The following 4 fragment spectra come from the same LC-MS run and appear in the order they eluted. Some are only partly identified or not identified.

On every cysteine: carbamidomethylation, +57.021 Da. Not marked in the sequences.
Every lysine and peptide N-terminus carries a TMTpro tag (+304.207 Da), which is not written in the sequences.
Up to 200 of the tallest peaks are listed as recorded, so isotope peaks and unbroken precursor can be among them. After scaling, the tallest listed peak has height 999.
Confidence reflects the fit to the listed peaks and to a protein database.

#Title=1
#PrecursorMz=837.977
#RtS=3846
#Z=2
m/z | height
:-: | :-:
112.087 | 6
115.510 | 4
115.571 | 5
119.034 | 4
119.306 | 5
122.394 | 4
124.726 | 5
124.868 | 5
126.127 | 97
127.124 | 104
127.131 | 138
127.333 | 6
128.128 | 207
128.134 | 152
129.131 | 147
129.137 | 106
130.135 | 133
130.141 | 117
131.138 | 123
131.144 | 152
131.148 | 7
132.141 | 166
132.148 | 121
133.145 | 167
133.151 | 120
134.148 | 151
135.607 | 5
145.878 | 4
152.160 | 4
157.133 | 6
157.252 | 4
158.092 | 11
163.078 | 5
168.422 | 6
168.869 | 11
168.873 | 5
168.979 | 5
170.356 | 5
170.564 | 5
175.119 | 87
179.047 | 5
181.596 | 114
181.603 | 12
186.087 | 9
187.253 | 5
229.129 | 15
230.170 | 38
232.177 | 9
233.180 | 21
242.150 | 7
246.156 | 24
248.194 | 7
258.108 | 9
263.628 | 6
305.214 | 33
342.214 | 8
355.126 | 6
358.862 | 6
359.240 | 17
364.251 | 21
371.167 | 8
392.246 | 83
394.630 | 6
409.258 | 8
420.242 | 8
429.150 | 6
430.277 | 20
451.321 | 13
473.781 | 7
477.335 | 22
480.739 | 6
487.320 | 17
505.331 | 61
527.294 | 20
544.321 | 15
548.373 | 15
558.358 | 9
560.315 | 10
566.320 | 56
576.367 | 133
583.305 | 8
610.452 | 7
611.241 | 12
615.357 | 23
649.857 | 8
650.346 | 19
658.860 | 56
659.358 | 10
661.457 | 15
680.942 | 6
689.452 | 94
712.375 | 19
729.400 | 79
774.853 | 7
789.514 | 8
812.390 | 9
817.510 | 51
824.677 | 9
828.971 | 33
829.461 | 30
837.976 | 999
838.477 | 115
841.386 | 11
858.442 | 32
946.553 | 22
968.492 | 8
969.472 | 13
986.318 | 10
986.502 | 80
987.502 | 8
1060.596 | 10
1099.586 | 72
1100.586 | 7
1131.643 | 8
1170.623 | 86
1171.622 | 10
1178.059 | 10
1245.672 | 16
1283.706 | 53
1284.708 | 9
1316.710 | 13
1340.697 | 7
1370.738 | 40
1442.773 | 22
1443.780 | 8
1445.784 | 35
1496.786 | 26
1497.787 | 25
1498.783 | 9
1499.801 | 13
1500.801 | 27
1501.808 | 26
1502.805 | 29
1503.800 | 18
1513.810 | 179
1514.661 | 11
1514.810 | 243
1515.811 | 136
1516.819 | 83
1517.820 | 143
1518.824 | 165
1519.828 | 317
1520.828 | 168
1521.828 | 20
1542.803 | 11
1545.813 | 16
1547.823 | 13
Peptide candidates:
1) SLAIQENANALAR [0.99]
Modified residues: only the fixed ones; Theoretical neutral mass: 1673.9385 Da; Bond coverage: 12 of 12; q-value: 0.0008; Cleavage: one end was not made by the enzyme; Residues whose order the peaks leave open: none
Assignments: 112.087 immonium R-NH3 | 126.127 tag reporter | 127.124 tag reporter | 127.131 tag reporter | 128.128 tag reporter | 128.134 tag reporter | 129.131 tag reporter | 129.137 tag reporter | 130.135 tag reporter | 130.141 tag reporter | 131.138 tag reporter | 131.144 tag reporter | 131.148 tag reporter | 132.141 tag reporter | 132.148 tag reporter | 133.145 tag reporter | 133.151 tag reporter | 134.148 tag reporter | 158.092 y_1-NH3 | 175.119 y_1 | 186.087 int. NA | 229.129 y_2-NH3 | 242.150 int. IQ | 246.156 y_2 | 258.108 int. QE | 305.214 intact tag | 342.214 y_3-NH3 | 359.240 y_3 | 364.251 a_1 | 371.167 int. NANA | 392.246 b_1 | 430.277 y_4 | 477.335 a_2 | 487.320 b_2-H2O | 505.331 b_2 | 527.294 y_5-NH3 | 544.321 y_5 | 548.373 a_3 | 558.358 b_3-H2O | 576.367 b_3 | 615.357 y_6 | 661.457 a_4 | 689.452 b_4 | 712.375 y_7-NH3 | 729.400 y_7 | 789.514 a_5 | 817.510 b_5 | 828.971 prec-H2O^2+ | 829.461 prec-NH3^2+ | 837.976 prec^2+ | 838.477 prec^2+ 13C | 858.442 y_8 | 946.553 b_6 | 968.492 y_9-H2O | 969.472 y_9-NH3 | 986.502 y_9 | 987.502 y_9 13C | 1060.596 b_7 | 1099.586 y_10 | 1100.586 y_10 13C | 1170.623 y_11 | 1171.622 y_11 13C | 1245.672 b_9 | 1283.706 y_12 | 1284.708 y_12 13C | 1316.710 b_10

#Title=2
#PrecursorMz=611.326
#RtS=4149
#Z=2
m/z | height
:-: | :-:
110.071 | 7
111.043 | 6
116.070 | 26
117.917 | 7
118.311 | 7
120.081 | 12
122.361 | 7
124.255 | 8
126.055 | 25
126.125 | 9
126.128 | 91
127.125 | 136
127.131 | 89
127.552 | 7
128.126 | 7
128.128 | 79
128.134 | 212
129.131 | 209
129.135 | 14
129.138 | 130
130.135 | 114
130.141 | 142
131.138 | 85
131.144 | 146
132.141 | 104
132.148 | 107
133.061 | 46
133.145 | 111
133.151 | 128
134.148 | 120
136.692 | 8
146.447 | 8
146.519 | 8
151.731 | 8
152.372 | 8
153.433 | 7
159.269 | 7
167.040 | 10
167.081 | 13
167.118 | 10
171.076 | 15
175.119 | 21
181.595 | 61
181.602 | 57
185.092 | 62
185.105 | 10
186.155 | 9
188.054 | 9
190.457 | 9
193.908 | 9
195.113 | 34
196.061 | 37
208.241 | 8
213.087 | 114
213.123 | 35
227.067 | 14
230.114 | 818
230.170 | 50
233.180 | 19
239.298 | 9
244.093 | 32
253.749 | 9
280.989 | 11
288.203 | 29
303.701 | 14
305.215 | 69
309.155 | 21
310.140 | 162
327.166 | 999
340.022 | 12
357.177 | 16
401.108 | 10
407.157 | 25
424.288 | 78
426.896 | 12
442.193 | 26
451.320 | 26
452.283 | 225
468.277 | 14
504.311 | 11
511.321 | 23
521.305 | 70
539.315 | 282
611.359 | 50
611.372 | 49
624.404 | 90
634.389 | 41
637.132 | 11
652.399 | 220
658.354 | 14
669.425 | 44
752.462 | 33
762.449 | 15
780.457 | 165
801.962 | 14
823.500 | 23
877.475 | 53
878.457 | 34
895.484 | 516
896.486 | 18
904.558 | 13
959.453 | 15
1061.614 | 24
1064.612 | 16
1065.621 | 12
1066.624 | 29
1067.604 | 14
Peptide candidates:
1) FSLQDPPN [0.99]
Modified residues: only the fixed ones; Theoretical neutral mass: 1220.6362 Da; Bond coverage: 6 of 7; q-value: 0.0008; Cleavage: one end was not made by the enzyme; Residues whose order the peaks leave open: P7-N8
Assignments: 120.081 immonium F | 126.125 tag reporter | 126.128 tag reporter | 127.125 tag reporter | 127.131 tag reporter | 128.126 tag reporter | 128.128 tag reporter | 128.134 tag reporter | 129.131 tag reporter | 129.135 tag reporter | 129.138 tag reporter | 130.135 tag reporter | 130.141 tag reporter | 131.138 tag reporter | 131.144 tag reporter | 132.141 tag reporter | 132.148 tag reporter | 133.145 tag reporter | 133.151 tag reporter | 134.148 tag reporter | 167.118 int. PP-CO | 195.113 int. PP | 213.087 y_2-NH3 | 230.114 y_2 | 244.093 int. QD | 305.215 intact tag | 309.155 y_3-H2O | 310.140 y_3-NH3 | 327.166 y_3 | 357.177 int. LQD | 424.288 a_1 | 442.193 y_4 | 452.283 b_1 | 511.321 a_2 | 521.305 b_2-H2O | 539.315 b_2 | 624.404 a_3 | 634.389 b_3-H2O | 652.399 b_3 | 752.462 a_4 | 762.449 b_4-H2O | 780.457 b_4 | 877.475 b_5-H2O | 878.457 b_5-NH3 | 895.484 b_5 | 896.486 b_5 13C

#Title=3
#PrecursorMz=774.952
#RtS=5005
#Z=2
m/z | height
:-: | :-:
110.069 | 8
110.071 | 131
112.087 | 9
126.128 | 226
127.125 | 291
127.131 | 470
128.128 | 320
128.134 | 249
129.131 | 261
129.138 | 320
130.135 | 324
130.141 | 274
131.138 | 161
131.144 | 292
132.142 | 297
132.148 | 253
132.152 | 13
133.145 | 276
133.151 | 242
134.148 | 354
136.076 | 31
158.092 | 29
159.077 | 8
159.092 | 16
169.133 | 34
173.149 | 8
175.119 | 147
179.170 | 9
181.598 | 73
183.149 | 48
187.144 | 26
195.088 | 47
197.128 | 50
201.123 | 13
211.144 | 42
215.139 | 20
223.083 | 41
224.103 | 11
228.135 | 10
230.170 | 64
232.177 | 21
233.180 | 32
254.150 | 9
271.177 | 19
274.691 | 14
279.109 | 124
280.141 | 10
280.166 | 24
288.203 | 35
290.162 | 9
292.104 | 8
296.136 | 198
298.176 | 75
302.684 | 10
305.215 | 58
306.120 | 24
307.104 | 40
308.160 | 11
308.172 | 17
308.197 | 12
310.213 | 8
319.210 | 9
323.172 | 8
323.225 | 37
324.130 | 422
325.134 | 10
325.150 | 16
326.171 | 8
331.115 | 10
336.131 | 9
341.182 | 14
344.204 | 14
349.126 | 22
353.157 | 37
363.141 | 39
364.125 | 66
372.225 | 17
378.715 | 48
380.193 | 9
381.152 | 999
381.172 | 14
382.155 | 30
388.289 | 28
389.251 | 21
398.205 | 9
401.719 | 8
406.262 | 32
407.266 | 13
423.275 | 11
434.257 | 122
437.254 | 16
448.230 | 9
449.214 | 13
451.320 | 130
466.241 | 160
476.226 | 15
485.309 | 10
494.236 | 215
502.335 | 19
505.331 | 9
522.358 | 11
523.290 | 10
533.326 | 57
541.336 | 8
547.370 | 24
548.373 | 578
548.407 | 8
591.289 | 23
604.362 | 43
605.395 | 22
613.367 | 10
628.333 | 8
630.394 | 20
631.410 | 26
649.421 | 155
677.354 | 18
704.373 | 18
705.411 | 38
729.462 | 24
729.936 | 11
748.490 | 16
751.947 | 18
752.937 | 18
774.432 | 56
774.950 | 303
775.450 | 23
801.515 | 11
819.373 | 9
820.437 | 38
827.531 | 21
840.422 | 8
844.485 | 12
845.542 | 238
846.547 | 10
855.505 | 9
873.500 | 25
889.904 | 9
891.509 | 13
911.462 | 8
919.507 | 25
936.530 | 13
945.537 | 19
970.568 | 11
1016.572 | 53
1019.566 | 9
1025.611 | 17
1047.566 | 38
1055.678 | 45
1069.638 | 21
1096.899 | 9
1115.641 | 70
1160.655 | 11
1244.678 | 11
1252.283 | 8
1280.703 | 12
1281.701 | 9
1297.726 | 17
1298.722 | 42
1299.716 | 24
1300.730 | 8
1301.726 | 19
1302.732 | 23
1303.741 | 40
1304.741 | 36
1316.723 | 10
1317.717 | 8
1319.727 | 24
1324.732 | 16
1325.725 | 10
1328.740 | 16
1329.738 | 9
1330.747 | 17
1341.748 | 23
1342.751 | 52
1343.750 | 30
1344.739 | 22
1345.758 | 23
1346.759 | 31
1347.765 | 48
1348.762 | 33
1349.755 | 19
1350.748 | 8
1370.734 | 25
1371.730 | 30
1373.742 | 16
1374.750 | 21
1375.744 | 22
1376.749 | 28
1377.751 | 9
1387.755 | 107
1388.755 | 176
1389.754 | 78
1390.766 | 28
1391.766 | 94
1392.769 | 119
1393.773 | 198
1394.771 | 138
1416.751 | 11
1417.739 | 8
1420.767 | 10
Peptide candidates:
1) EVATS[Formyl]VQLTLR [0.35]
2) other [0.65]
Assignments: 112.087 immonium R-NH3 | 126.128 tag reporter | 127.125 tag reporter | 127.131 tag reporter | 128.128 tag reporter | 128.134 tag reporter | 129.131 tag reporter | 129.138 tag reporter | 130.135 tag reporter | 130.141 tag reporter | 131.138 tag reporter | 131.144 tag reporter | 132.142 tag reporter | 132.148 tag reporter | 132.152 tag reporter | 133.145 tag reporter | 133.151 tag reporter | 134.148 tag reporter | 158.092 y_1-NH3 | 175.119 y_1 | 271.177 y_2-NH3 | 288.203 y_2 | 305.215 intact tag | 372.225 y_3-NH3 | 389.251 y_3 | 406.262 a_1 | 407.266 a_1 13C | 434.257 b_1 | 485.309 y_4-NH3 | 502.335 y_4 | 505.331 a_2 | 533.326 b_2 | 604.362 b_3 | 613.367 y_5-NH3 | 630.394 y_5 | 705.411 b_4 | 729.462 y_6 | 774.950 prec^2+ | 775.450 prec^2+ 13C | 820.437 b_5 | 844.485 y_7 | 891.509 a_6 | 919.507 b_6 | 945.537 y_8 | 1016.572 y_9 | 1019.566 a_7 | 1047.566 b_7 | 1115.641 y_10 | 1160.655 b_8 | 1244.678 b_9-NH3

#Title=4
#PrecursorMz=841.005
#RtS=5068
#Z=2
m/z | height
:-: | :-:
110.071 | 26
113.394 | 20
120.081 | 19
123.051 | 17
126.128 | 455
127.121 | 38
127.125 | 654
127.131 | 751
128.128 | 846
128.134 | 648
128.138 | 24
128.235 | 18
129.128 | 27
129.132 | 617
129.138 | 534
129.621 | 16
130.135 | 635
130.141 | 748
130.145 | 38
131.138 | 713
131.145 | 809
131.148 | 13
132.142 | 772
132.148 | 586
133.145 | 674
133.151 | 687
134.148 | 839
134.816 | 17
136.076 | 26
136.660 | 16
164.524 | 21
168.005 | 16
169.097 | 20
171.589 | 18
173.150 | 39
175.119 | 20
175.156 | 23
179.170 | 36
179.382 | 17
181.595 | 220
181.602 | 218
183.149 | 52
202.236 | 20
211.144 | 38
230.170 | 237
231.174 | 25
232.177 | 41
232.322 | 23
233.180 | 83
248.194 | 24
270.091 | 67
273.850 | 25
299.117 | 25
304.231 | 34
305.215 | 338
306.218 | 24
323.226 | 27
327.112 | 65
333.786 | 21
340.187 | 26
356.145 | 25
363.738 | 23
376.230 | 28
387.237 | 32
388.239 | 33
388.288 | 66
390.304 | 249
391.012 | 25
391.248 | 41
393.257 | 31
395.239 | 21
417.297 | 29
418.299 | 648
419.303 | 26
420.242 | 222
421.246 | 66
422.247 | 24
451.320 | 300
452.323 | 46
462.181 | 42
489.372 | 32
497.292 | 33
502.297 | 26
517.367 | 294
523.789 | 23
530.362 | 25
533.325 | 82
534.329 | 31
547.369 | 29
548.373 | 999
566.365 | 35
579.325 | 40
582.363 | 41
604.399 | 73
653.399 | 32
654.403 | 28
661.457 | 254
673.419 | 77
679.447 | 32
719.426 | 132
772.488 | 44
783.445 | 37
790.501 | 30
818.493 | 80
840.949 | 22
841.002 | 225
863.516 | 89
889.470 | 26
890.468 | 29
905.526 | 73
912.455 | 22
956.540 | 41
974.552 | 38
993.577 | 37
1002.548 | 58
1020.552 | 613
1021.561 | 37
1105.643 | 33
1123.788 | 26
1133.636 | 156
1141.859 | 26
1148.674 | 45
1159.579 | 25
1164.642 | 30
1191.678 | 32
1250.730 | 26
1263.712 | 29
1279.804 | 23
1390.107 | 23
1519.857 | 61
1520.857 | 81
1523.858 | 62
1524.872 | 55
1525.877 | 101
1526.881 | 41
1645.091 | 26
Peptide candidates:
1) LVSS[Formyl]VSDLPK [0.80]
2) LVSSVS[Formyl]DLPK [0.05]
3) other [0.15]
Assignments, taking the likeliest candidate: 126.128 tag reporter | 127.121 tag reporter | 127.125 tag reporter | 127.131 tag reporter | 128.128 tag reporter | 128.134 tag reporter | 128.138 tag reporter | 129.128 tag reporter | 129.132 tag reporter | 129.138 tag reporter | 130.135 tag reporter | 130.141 tag reporter | 130.145 tag reporter | 131.138 tag reporter | 131.145 tag reporter | 131.148 tag reporter | 132.142 tag reporter | 132.148 tag reporter | 133.145 tag reporter | 133.151 tag reporter | 134.148 tag reporter | 183.149 int. LP-CO | 211.144 int. LP | 305.215 intact tag | 306.218 intact tag 13C | 390.304 a_1 | 418.299 b_1 | 419.303 b_1 13C | 451.320 y_1 | 452.323 y_1 13C | 489.372 a_2 | 517.367 b_2 | 530.362 y_2-H2O | 548.373 y_2 | 604.399 b_3 | 661.457 y_3 | 719.426 b_4 | 790.501 a_5 | 818.493 b_5 | 841.002 prec^2+ | 863.516 y_5 | 905.526 b_6 | 1002.548 b_7-H2O | 1020.552 b_7 | 1021.561 b_7 13C | 1105.643 a_8 | 1133.636 b_8 | 1164.642 y_8 | 1263.712 y_9

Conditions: Sample: Mus musculus. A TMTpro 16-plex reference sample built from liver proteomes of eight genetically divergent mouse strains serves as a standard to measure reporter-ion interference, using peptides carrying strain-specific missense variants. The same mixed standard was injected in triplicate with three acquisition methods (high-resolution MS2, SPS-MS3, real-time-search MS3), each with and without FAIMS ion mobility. Sample details: material: liver; mixed channels: liver from 8 mouse strains (129S1/SvImJ, A/J, C57BL/6J, CAST/EiJ, NOD/ShiLtJ, NZO/HlLtJ, PWK/PhJ, WSB/EiJ). Digested with trypsin. The peptide ions were fragmented by HCD; the mass spectrometer was Orbitrap Eclipse.